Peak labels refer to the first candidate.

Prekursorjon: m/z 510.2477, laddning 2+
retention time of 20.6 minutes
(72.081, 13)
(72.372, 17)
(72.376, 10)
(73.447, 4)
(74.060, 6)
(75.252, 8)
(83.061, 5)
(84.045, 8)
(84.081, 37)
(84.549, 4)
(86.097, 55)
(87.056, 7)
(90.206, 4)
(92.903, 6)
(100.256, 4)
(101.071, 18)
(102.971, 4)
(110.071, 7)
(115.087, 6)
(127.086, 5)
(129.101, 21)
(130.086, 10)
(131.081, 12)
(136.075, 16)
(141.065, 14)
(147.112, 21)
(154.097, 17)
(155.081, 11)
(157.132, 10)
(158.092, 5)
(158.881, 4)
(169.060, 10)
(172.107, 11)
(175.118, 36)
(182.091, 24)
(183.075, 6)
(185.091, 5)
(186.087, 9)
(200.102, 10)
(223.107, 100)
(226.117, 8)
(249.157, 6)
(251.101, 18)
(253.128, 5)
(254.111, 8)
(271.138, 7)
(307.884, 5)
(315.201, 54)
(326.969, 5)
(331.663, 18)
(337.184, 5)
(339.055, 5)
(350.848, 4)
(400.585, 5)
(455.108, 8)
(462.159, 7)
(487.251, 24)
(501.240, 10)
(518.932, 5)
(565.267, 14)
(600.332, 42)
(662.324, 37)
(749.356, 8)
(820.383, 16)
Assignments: immonium Q-NH3 at 84.045; a1+ at 101.071; y1-NH3+ at 158.092; a2+ at 172.107; y1+ at 175.118; b2-H2O+ at 182.091; b2-NH3+ at 183.075; b2+ at 200.102; internal PGA at 226.117; b3-H2O+ at 253.128; b3-NH3+ at 254.111; b3+ at 271.138; y6++ at 331.663; p-H2O++ at 501.240; y5+ at 565.267; y6+ at 662.324; y7+ at 749.356; y8+ at 820.383
Match: QAASPGAFDR (prob. 99%)
Precursor error: -2.3 ppm | Bond coverage: 5 of 9 | Protein match: 16S rRNA (cytosine(967)-C(5))-methyltransferase (rsmB, A0A0K2G746) | Neutral mass: 1018.481 Da | Stretches of unproven order: Q1-A2, G6-D9

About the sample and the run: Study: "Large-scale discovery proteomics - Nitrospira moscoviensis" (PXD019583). Taxonomy: Nitrospira moscoviensis. Sample conditions: run type: fraction series; strain: M-1; genome: NZ_CP011801.1; material: cells; medium: NOB mineral salts medium with nitrite; setting: membrane bioreactor, steady state; extract: soluble protein fraction, high pH reversed-phase fractionated; fraction: high pH fraction 2. enzyme=trypsin. The experiment used Q Exactive as its mass spectrometer.